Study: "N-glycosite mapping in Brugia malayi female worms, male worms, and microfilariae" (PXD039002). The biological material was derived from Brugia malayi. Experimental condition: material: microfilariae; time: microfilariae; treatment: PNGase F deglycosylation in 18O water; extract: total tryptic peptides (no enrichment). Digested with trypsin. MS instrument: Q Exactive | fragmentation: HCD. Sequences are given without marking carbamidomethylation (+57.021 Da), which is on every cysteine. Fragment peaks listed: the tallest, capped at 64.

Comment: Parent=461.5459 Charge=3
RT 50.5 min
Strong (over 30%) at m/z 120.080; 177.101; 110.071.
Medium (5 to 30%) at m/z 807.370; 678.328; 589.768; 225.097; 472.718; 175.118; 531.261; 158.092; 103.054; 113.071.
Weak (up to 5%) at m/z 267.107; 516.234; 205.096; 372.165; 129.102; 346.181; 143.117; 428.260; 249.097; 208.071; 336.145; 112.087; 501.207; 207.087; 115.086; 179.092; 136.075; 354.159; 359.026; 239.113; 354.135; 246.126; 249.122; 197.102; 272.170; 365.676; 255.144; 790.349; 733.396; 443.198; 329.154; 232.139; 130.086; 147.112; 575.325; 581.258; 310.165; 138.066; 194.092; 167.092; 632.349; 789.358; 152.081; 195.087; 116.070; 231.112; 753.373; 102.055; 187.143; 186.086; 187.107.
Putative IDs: {"GFFSHEFANNGR": 0.99}
Elemental formula: C62H83N19O18; Theoretical neutral mass: 1381.6163 Da; Bond coverage: 9 of 11; Residues whose order the peaks leave open: G1-F2, A8-N9
Identified fragments: 102.055 imm(E), 110.071 imm(H), 112.087 imm(R-NH3), 120.080 imm(F), 158.092 y(1)-NH3, 175.118 y(1), 177.101 a(2), 186.086 int. AN, 197.102 int. SH-CO, 205.096 b(2), 207.087 int. SH-H2O, 225.097 int. SH, 232.139 y(2), 239.113 int. HE-CO, 249.097 int. HE-H2O, 267.107 int. HE, 329.154 y(3)-NH3, 346.181 y(3), 372.165 int. FSH, 443.198 y(4)-NH3, 472.718 y(8)²⁺, 501.207 int. FSHE, 516.234 y(9)²⁺, 531.261 y(5), 581.258 y(10)-NH3²⁺, 589.768 y(10)²⁺, 678.328 y(6), 789.358 y(7)-H2O, 790.349 y(7)-NH3, 807.370 y(7)